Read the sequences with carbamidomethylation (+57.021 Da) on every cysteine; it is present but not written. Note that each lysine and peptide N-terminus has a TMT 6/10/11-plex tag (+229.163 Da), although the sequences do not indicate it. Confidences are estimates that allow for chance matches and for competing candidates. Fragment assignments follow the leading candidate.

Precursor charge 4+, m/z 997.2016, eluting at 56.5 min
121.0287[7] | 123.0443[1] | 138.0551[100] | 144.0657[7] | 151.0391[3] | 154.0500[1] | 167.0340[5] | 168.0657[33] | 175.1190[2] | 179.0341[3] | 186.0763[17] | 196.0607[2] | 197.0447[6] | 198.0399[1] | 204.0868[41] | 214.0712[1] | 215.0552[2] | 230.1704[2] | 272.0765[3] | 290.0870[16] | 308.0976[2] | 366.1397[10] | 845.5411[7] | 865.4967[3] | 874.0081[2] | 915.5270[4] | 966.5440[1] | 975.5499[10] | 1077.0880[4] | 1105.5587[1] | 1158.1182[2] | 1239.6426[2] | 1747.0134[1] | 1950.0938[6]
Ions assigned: none
Top candidate: unassigned
Observed mass: 3984.777 Da

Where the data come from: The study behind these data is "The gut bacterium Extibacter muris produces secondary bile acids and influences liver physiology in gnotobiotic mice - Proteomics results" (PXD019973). Organism of origin: Mus musculus. Sample details: material: liver. Proteins were subjected to digestion with trypsin. Spectra from Q Exactive HF.